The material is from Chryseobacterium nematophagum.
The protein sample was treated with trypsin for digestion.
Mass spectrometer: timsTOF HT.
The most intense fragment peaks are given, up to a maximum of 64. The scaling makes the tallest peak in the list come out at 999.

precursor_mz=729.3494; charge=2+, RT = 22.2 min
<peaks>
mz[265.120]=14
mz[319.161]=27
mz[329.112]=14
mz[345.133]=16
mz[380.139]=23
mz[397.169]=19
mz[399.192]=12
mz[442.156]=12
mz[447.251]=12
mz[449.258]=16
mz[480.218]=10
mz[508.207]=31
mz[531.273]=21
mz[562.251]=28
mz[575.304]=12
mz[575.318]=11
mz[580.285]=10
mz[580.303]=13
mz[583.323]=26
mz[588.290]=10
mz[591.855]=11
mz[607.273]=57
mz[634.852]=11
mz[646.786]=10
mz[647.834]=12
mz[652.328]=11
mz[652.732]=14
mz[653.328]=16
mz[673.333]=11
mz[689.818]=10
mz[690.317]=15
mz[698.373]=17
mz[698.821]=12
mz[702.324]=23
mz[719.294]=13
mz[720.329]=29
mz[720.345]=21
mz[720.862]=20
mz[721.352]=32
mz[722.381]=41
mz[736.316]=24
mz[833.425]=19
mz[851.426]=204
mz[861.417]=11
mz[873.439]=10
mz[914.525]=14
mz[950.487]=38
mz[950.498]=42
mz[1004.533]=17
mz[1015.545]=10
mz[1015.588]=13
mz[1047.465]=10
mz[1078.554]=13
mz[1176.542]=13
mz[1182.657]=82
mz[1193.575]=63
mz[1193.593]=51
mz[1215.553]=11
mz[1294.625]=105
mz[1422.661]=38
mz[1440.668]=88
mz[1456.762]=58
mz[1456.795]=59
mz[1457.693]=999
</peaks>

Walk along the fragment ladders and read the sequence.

The neutral mass of the precursor (m/z 729.3494, 2+) is 1456.684 Da.

y ions: C-terminus first, starting mass water plus a proton (19.018):
y 319.161: +300.143 = a gap of unknown composition
y 447.251: +128.090 = K
y 575.318: +128.067 = Q
y 722.381: +147.063 = F
y 851.426: +129.045 = E
y 950.498: +99.072 = V
y 1078.554: +128.056 = Q
y 1193.575: +115.021 = D
y 1294.625: +101.050 = T
End of the y ladder to MH+: 163.07 = Y

The b series is read from the N-terminus and starts from a proton (1.007):
b2 265.120: +264.113 = tentatively T + Y, order unknown
b3 380.139: +115.019 = D
b4 508.207: +128.068 = Q
b5 607.273: +99.066 = V
b6 736.316: +129.043 = E

From these steps alone: YTDQVEFQK(300.143 Da).

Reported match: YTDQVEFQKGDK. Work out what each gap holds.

300.143: GDK, 300.143 by calculation
Peptide mass: 1456.683 Da (calculated).

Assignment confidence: 99%
Peak assignments:
- b2, 265.120
- y3, 319.161
- b3, 380.139
- y4, 447.251
- b4, 508.207
- y9-NH3++, 531.273
- y5, 575.318
- y10-H2O++, 588.290
- b5, 607.273
- b6-NH3, 719.294
- prec-H2O++, 720.345
- y6, 722.381
- b6, 736.316
- y7-H2O, 833.425
- y7, 851.426
- y8, 950.498
- y9, 1078.554
- y10-NH3, 1176.542
- y10, 1193.575
- y11, 1294.625
- prec, 1457.693